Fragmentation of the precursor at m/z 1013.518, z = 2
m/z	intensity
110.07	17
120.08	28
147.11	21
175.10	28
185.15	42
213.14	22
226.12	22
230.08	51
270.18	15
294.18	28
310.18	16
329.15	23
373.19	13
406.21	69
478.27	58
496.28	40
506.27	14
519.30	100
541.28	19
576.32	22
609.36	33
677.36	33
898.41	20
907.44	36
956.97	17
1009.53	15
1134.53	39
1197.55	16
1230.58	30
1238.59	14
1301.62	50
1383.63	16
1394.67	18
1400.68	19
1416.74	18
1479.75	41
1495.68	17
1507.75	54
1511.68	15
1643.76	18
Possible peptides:
#1 IVGLDQVAGMSETALPGAFK plus a sodium ion in place of a proton (+21.982 Da), site not determined (90%)
Protein: Myosin-9 (MYH9, P14105) | Location: 618-637 | Measured neutral mass: 2025.021 Da
Fragment ions: 147.11 y1, 294.18 y2, 519.30 y5, 1230.58 y12, 1301.62 y13, 1400.68 y14, 1643.76 y16, 907.44 y18++, 956.97 y19++, 270.18 b3, 1394.67 b14, 1507.75 b15, 1383.63 y14-NH3, 1479.75 a15, 226.12 int PGA, 373.19 int PGAF, 120.08 F immonium

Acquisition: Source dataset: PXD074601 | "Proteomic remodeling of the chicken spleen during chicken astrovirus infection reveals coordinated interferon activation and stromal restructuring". The material is from Gallus gallus. Sample conditions: strain: specific-pathogen-free White Leghorn; material: spleen; time: 4 days post-infection. The peptides come from proteins digested with trypsin. MS instrument: Q Exactive.